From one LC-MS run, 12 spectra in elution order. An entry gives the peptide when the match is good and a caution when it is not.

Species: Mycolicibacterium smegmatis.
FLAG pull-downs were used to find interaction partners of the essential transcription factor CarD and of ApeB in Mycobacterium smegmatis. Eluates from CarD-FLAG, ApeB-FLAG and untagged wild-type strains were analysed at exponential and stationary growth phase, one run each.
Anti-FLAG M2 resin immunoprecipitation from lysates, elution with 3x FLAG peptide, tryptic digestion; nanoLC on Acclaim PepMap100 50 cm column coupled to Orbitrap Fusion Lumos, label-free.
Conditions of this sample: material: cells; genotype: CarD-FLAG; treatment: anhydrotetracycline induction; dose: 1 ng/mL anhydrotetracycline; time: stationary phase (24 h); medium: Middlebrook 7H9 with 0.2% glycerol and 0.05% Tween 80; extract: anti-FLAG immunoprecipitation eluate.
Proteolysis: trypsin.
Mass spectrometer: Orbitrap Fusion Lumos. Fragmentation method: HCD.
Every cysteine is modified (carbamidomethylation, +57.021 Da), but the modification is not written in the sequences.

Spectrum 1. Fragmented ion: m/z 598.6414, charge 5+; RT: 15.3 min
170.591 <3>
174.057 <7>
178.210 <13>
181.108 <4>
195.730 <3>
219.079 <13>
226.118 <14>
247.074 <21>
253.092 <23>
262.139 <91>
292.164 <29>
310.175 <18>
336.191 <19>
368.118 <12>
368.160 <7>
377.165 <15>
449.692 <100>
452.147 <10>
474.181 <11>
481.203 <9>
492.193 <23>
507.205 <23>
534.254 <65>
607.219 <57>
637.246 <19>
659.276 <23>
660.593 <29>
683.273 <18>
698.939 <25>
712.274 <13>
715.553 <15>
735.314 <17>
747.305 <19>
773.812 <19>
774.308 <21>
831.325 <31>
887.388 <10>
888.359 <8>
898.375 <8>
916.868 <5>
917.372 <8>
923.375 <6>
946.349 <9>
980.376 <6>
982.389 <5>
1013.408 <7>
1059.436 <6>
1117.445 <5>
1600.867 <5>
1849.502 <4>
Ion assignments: none
Proposed sequence: none found
Observed mass: 2988.171 Da

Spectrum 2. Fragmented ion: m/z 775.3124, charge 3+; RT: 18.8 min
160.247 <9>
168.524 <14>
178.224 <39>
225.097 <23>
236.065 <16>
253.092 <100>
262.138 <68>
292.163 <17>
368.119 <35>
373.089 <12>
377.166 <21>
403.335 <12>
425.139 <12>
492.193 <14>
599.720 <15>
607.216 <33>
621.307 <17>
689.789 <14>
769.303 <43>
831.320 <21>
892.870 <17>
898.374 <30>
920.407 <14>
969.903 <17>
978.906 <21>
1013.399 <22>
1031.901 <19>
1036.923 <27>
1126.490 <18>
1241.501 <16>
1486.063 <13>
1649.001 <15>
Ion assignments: none
Proposed sequence: none found
Observed mass: 2322.915 Da

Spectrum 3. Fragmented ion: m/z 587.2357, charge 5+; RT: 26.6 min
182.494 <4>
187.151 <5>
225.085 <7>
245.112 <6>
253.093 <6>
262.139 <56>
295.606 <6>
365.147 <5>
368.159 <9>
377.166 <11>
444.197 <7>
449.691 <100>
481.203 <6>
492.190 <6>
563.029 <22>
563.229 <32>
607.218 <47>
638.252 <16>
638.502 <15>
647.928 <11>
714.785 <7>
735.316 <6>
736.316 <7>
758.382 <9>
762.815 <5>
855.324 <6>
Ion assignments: none
Proposed sequence: no reliable match
Observed mass: 2931.142 Da

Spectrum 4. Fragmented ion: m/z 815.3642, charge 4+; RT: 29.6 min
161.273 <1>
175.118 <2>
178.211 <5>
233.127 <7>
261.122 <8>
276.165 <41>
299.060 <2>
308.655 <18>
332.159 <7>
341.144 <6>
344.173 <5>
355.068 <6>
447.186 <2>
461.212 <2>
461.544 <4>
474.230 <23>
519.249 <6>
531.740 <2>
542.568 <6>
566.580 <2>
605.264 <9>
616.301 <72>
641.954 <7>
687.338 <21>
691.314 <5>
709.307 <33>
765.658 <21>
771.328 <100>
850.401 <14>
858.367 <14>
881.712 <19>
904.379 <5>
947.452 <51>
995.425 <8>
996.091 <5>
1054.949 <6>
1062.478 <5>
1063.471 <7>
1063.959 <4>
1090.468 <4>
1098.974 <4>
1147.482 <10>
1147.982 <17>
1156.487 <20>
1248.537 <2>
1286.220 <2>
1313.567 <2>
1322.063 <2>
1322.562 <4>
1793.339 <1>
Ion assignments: none
Proposed sequence: unidentified
Observed mass: 3257.428 Da

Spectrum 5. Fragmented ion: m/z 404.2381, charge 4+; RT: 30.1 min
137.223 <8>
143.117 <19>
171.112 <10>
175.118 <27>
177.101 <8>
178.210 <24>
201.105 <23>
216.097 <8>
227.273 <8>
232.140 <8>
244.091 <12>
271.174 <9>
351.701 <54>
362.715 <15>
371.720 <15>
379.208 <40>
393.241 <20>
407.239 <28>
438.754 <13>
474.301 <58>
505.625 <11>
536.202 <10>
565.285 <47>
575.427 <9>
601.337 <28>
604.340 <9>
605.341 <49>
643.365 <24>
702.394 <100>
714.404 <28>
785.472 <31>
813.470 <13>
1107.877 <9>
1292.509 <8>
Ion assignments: none
Proposed sequence: no reliable match
Observed mass: 1612.923 Da

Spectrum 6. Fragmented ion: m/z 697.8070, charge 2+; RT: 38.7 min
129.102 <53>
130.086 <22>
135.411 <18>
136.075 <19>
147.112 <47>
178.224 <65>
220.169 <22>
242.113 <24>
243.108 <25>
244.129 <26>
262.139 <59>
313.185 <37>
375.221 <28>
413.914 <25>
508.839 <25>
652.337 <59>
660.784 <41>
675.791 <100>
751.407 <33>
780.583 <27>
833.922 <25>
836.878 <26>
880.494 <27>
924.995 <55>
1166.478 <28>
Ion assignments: none
Proposed sequence: no peptide assigned
Observed mass: 1393.599 Da

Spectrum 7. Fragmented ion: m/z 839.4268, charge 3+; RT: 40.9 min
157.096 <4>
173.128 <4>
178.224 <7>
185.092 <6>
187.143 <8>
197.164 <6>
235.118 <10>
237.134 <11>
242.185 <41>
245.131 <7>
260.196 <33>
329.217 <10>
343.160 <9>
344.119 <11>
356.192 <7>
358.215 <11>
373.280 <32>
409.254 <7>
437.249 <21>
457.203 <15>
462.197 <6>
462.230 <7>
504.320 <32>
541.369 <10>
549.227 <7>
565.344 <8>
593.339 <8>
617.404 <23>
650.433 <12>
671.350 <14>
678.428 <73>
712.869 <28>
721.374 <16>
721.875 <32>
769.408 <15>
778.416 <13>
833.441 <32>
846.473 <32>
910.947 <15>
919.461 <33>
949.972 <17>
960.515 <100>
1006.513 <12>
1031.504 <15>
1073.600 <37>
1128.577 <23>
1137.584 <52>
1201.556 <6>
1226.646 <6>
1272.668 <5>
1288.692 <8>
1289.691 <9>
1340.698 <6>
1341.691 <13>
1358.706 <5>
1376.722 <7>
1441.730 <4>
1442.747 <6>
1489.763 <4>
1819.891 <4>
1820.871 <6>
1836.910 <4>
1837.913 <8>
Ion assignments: none
Proposed sequence: not identified
Observed mass: 2515.259 Da

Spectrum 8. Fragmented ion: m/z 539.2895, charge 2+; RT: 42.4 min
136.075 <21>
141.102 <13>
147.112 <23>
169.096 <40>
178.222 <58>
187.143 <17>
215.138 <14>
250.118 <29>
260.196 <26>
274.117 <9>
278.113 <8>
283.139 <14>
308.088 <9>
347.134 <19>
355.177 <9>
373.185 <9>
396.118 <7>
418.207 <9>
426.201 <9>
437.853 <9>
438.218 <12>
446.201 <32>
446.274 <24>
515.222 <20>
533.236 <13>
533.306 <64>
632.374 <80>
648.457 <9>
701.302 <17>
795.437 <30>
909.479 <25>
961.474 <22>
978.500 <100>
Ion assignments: none
Proposed sequence: unassigned
Observed mass: 1076.564 Da

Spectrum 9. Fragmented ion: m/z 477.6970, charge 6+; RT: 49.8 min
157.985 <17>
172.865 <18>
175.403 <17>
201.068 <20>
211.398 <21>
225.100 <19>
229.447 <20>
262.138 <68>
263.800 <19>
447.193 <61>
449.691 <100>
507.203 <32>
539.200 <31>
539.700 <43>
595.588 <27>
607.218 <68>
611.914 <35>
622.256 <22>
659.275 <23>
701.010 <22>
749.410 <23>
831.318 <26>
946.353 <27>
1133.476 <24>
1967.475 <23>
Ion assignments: none
Proposed sequence: no confident match
Observed mass: 2860.138 Da

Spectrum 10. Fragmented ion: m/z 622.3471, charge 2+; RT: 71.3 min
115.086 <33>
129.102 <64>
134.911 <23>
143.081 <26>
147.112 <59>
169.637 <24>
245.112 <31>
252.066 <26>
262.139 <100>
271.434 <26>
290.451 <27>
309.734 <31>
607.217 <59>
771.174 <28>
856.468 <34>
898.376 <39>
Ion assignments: none
Proposed sequence: none found
Observed mass: 1242.680 Da

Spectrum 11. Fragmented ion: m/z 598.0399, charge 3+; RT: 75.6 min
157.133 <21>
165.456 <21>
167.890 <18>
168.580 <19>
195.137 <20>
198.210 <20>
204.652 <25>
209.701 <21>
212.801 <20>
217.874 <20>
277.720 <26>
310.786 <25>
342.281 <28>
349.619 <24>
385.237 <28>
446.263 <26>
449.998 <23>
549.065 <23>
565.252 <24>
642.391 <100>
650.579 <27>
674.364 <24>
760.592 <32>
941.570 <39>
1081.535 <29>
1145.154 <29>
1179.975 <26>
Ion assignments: y4 = 446.26; y6 +PV = 642.39; y9 +SVL = 941.57; a2 = 157.13
Proposed sequence: ALVGVGQLISVLPVGLTR
Est. probability: 60%
Observed mass: 1791.098 Da

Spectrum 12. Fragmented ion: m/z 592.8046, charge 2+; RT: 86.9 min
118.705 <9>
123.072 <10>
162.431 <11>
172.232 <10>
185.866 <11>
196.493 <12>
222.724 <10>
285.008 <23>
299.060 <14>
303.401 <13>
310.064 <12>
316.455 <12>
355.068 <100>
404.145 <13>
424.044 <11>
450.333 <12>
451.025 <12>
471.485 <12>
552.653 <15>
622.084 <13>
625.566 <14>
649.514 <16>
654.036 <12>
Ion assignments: none
Proposed sequence: no peptide assigned
Observed mass: 1183.595 Da